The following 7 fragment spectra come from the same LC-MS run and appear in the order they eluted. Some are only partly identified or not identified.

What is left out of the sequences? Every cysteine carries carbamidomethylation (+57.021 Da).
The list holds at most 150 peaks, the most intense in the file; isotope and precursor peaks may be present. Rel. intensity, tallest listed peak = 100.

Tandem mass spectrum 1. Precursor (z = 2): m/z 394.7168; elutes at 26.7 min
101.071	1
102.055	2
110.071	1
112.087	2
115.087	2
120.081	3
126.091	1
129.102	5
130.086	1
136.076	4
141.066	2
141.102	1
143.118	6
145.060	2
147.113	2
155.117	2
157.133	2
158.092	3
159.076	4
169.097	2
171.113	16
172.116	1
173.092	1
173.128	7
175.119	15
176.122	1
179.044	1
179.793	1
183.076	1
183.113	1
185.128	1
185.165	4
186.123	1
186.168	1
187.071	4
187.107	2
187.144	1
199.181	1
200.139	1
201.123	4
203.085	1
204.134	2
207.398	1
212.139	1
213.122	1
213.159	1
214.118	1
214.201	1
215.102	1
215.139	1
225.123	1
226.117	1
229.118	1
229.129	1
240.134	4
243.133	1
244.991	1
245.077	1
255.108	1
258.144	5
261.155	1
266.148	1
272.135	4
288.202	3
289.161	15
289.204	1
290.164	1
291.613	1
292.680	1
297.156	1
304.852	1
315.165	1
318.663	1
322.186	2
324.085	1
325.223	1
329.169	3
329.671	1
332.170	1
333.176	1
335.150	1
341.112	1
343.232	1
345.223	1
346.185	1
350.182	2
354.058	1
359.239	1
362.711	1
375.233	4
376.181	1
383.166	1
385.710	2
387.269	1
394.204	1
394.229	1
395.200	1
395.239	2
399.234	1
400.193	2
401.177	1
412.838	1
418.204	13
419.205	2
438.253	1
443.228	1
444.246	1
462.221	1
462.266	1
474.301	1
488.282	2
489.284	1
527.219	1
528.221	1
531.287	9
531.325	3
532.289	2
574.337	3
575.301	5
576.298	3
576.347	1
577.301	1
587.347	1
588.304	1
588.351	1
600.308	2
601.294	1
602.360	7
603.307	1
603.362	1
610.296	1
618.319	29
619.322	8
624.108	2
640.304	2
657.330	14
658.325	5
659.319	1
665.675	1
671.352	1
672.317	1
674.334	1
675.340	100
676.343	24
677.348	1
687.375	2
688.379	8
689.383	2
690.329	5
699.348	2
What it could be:
  IGSLENR | 0.90
Annotated peaks: y6 = 675.340; y5 = 618.319; y6+i = 676.343; b2 = 171.113; y2 = 289.161; y1 = 175.119; y6-H2O = 657.330; y3 = 418.204; y4 = 531.287; y5+i = 619.322; int(SL-CO) = 173.128; a2 = 143.118; b3 = 258.144; y2-NH3 = 272.135; b3-H2O = 240.134; int(SL) = 201.123; y1-NH3 = 158.092; y6-H2O^2 = 329.169; imm. R-NH3 = 112.087; parent-H2O^2 = 385.710; y3-H2O = 400.193; y4+i = 532.289; y3+i = 419.205; int(GS) = 145.060; y5-H2O = 600.308; imm. E = 102.055; y1+i = 176.122; y3-NH3 = 401.177; y4^2 = 266.148; y5-NH3 = 601.294; int(LE-CO) = 215.139; int(LE) = 243.133; y2+i = 290.164; int(SL-H2O) = 183.113; y6+2i = 677.348; y6-H2O^2+i = 329.671; b2+i = 172.116; int(LE-H2O) = 225.123

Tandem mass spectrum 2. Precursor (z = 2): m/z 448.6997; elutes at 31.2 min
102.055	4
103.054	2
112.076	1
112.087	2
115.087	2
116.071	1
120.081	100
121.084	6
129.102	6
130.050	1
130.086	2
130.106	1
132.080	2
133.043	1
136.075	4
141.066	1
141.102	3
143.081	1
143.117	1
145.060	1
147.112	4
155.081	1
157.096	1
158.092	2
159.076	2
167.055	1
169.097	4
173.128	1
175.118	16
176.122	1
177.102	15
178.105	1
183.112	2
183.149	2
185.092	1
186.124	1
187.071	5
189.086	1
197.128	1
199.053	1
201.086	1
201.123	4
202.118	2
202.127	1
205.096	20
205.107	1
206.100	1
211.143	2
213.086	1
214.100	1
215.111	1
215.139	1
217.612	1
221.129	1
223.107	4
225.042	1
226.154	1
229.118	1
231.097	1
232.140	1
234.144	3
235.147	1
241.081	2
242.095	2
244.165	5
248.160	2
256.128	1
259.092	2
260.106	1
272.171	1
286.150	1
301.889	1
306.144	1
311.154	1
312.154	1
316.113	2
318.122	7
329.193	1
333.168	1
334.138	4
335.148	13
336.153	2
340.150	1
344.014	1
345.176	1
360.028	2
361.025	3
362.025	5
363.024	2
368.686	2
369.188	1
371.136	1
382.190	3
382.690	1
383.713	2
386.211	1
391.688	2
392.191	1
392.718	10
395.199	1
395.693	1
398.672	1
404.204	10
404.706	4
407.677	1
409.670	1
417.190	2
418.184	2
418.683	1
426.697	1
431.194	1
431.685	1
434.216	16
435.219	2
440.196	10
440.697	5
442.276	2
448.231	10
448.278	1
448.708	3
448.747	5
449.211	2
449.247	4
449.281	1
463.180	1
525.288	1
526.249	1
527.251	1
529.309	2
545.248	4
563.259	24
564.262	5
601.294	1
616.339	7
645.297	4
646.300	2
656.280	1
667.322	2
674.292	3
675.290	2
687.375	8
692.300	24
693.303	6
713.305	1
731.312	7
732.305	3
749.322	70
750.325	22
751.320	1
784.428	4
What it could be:
  FGEEVCR | 0.95
Annotated peaks: imm. F = 120.081; y6 = 749.322; y4 = 563.259; y5 = 692.300; y6+i = 750.325; b2 = 205.096; y1 = 175.118; y3 = 434.216; a2 = 177.102; y2 = 335.148; y6-H2O = 731.312; y2-NH3 = 318.122; y5+i = 693.303; imm. F+i = 121.084; y4+i = 564.262; int(GE) = 187.071; int(EV-CO) = 201.123; imm. E = 102.055; b3 = 334.138; y4-H2O = 545.248; y5-H2O = 674.292; y1-NH3 = 158.092; imm. R-NH3 = 112.087; y3+i = 435.219; int(GEE) = 316.113; int(GE-CO) = 159.076; y5-H2O+i = 675.290; int(EE) = 259.092; y2+i = 336.153; y3-NH3 = 417.190; int(EE-H2O) = 241.081; y1+i = 176.122; b4 = 463.180; imm. C(cam) = 133.043; int(EV) = 229.118; a3 = 306.144; b2+i = 206.100; a2+i = 178.105; int(EV-CO)+i = 202.127; int(EE-CO) = 231.097; int(VC) = 260.106

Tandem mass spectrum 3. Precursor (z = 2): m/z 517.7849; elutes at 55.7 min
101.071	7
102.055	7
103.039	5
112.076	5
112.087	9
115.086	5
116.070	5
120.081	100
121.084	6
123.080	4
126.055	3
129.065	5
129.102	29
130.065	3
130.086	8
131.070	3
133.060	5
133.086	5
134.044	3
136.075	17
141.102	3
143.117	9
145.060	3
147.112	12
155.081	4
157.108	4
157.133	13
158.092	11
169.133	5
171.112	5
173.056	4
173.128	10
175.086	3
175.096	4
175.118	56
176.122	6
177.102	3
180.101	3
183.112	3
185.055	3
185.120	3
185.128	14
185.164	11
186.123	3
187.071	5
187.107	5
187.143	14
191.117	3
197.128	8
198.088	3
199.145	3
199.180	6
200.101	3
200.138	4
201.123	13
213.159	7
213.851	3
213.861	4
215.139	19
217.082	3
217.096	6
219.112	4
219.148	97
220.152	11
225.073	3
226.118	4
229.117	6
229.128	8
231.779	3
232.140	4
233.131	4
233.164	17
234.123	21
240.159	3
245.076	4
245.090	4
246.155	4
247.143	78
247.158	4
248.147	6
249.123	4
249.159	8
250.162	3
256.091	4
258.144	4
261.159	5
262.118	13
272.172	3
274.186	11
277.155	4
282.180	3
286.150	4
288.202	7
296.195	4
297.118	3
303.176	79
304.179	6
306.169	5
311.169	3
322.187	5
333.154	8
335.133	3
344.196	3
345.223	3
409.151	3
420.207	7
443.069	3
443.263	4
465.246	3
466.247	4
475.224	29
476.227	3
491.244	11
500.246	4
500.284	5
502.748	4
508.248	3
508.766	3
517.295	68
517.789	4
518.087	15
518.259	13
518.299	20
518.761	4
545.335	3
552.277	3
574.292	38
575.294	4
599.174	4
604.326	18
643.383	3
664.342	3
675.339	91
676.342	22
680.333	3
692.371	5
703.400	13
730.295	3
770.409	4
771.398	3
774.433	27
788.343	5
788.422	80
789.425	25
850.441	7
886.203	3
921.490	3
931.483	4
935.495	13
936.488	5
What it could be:
  VFITVGDQR | 0.98
Annotated peaks: imm. F = 120.081; a2 = 219.148; y6 = 675.339; y7 = 788.422; y2 = 303.176; b2 = 247.143; y1 = 175.118; y5 = 574.292; y4 = 475.224; y7+i = 789.425; y6+i = 676.342; int(IT) = 215.139; int(FI-CO) = 233.164; int(IT-CO) = 187.143; y8 = 935.495; int(TV) = 201.123; a2+i = 220.152; y1-NH3 = 158.092; int(TV-CO) = 173.128; imm. R-NH3 = 112.087; int(IT-H2O) = 197.128; imm. Q = 101.071; b2+i = 248.147; y1+i = 176.122; imm. F+i = 121.084; y2+i = 304.179; int(FI) = 261.159; y5+i = 575.294; y7-H2O = 770.409; b4-H2O = 443.263; y2-NH3 = 286.150; int(GD) = 173.056; y1-H2O = 157.108; int(TVG) = 258.144; y7-NH3 = 771.398; y4+i = 476.227; int(TV-H2O) = 183.112; int(GD-CO) = 145.060
Likely also present: NFAVLASGEK/2 at m/z 518.28, with y1 = 147.112; b2 = 262.118; b3 = 333.154; y4 = 420.207; y5 = 491.244; y6 = 604.326; y7 = 703.400; y8 = 774.433

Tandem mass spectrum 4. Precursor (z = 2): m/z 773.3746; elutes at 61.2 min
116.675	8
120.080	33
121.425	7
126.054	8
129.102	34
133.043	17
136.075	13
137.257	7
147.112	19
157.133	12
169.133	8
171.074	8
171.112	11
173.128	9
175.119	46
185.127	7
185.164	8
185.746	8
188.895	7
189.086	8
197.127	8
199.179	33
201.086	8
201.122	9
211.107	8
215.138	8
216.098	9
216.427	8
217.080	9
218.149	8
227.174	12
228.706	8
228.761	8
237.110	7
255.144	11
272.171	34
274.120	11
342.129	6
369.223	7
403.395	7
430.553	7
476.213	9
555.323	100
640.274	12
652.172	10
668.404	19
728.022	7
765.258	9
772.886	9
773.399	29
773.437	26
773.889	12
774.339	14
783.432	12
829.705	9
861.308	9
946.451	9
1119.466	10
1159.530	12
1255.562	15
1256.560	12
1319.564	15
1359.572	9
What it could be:
  IICDNM(ox)DIPSVPR | 0.95
Annotated peaks: y5 = 555.323; y1 = 175.119; y2 = 272.171; a2 = 199.179; y6 = 668.404; imm. C(cam) = 133.043; y11 = 1319.564; y11-CH4SO = 1255.562; y7 = 783.432; b2 = 227.174; y10 = 1159.530; y11-CH4SO+i = 1256.560; y2-NH3 = 255.144; b7-NH3 = 861.308

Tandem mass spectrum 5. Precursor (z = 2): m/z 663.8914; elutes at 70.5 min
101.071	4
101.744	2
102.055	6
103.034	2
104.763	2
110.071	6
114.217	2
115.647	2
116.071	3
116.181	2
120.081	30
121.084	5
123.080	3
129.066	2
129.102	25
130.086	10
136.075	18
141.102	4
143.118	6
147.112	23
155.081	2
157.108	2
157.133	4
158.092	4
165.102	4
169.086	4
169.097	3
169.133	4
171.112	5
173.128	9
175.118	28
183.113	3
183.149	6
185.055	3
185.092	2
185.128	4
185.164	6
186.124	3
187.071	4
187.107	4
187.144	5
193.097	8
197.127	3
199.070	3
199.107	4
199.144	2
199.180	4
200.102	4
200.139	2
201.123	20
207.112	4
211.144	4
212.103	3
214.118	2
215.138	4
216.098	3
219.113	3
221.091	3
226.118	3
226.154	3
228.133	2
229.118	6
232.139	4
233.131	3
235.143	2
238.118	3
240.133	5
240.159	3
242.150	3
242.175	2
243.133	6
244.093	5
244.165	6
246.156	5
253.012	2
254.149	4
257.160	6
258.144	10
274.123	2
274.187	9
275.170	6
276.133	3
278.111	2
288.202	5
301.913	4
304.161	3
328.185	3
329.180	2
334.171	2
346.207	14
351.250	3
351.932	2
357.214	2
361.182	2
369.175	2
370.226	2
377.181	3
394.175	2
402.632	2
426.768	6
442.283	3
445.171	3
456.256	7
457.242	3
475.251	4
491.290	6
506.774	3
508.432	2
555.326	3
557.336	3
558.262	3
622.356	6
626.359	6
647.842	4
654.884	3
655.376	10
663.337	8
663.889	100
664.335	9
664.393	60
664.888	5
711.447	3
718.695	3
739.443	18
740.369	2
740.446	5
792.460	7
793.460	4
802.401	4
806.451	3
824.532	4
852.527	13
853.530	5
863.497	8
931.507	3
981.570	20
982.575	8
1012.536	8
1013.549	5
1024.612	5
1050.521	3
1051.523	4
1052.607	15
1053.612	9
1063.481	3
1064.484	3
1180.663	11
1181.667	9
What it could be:
  ARLDVALLEAQK | 0.98
Annotated peaks: parent^2 = 663.889; parent^2+i = 664.393; y1-H2O = 129.102; y1 = 147.112; b9 = 981.570; b7 = 739.443; b10 = 1052.607; y3 = 346.207; b8 = 852.527; b11 = 1180.663; y2-NH3 = 258.144; y1-NH3 = 130.086; parent-NH3^2 = 655.376; b10+i = 1053.612; b11+i = 1181.667; b9+i = 982.575; b4 = 456.256; y2 = 275.170; b6 = 626.359; imm. E = 102.055; y2-H2O = 257.160; b9^2 = 491.290; b8^2 = 426.768; a10 = 1024.612; b7+i = 740.446; b8+i = 853.530; y4 = 475.251; imm. Q = 101.071; a8 = 824.532; b5 = 555.326; parent-H2O^2 = 654.884; y4-H2O = 457.242; a7 = 711.447; int(LDV) = 328.185; b7^2 = 370.226; y3-NH3 = 329.180

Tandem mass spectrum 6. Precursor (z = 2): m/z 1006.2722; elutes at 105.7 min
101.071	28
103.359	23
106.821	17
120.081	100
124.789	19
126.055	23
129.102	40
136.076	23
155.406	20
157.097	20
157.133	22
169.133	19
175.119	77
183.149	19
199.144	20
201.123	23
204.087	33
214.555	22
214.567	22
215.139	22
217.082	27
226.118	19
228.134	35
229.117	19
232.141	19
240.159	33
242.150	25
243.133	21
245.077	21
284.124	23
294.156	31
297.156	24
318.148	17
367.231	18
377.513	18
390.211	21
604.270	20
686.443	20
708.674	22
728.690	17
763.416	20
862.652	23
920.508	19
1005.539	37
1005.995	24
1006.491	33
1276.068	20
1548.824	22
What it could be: unassigned

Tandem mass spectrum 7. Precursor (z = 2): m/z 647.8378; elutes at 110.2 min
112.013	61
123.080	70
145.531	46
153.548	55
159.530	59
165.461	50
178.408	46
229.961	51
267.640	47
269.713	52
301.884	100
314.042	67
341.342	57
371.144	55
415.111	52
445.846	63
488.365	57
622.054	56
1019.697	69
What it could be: no reliable match

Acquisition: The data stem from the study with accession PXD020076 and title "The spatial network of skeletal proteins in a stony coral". Material from Stylophora pistillata was analysed. Experimental condition: material: skeleton (cleaned skeletal powder); treatment: BS3 cross-linking; extract: EDTA-insoluble skeletal organic matrix. For digestion, trypsin was used. Analysis was carried out on Q Exactive HF.